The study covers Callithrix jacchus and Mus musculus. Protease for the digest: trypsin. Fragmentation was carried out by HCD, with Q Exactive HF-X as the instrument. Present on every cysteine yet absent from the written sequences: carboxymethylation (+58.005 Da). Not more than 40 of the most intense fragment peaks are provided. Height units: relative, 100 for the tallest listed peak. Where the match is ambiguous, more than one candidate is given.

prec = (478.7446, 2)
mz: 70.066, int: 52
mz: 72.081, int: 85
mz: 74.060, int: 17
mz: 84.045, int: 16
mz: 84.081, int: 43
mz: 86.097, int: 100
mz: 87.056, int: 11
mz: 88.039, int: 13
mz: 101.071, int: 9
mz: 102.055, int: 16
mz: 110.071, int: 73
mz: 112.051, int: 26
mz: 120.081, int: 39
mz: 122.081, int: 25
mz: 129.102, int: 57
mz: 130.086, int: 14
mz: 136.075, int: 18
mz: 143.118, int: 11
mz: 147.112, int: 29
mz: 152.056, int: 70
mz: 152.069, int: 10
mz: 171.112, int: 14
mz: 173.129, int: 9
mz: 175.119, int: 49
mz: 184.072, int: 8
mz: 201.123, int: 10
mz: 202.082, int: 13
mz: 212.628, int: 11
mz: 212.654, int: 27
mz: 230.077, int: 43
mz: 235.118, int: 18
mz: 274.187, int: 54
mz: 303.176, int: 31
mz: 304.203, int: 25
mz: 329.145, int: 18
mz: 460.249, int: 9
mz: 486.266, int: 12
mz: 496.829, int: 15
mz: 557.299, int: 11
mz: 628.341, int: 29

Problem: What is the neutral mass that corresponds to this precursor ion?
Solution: 955.475 Da, found by subtracting 1.00728 from the m/z and multiplying the difference by 2.

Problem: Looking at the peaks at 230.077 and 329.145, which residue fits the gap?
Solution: Gap of 99.068 observed, consistent with residue mass 99.068 for valine (V).

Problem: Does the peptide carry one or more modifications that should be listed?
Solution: Negative.

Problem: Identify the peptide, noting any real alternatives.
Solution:
- NDVAAPDVR (confidence 99%)

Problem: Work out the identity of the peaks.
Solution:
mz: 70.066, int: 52 immonium P
mz: 72.081, int: 85 immonium V
mz: 74.060, int: 17 ?
mz: 84.045, int: 16 ?
mz: 84.081, int: 43 ?
mz: 86.097, int: 100 ?
mz: 87.056, int: 11 a1
mz: 88.039, int: 13 immonium D
mz: 101.071, int: 9 ?
mz: 102.055, int: 16 ?
mz: 110.071, int: 73 ?
mz: 112.051, int: 26 ?
mz: 120.081, int: 39 ?
mz: 122.081, int: 25 ?
mz: 129.102, int: 57 ?
mz: 130.086, int: 14 ?
mz: 136.075, int: 18 ?
mz: 143.118, int: 11 ?
mz: 147.112, int: 29 ?
mz: 152.056, int: 70 ?
mz: 152.069, int: 10 ?
mz: 171.112, int: 14 ?
mz: 173.129, int: 9 ?
mz: 175.119, int: 49 y1
mz: 184.072, int: 8 ?
mz: 201.123, int: 10 ?
mz: 202.082, int: 13 a2
mz: 212.628, int: 11 ?
mz: 212.654, int: 27 ?
mz: 230.077, int: 43 b2
mz: 235.118, int: 18 ?
mz: 274.187, int: 54 y2
mz: 303.176, int: 31 ?
mz: 304.203, int: 25 ?
mz: 329.145, int: 18 b3
mz: 460.249, int: 9 ?
mz: 486.266, int: 12 y4
mz: 496.829, int: 15 ?
mz: 557.299, int: 11 y5
mz: 628.341, int: 29 y6

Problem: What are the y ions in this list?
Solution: y1, y2, y4, y5 and y6.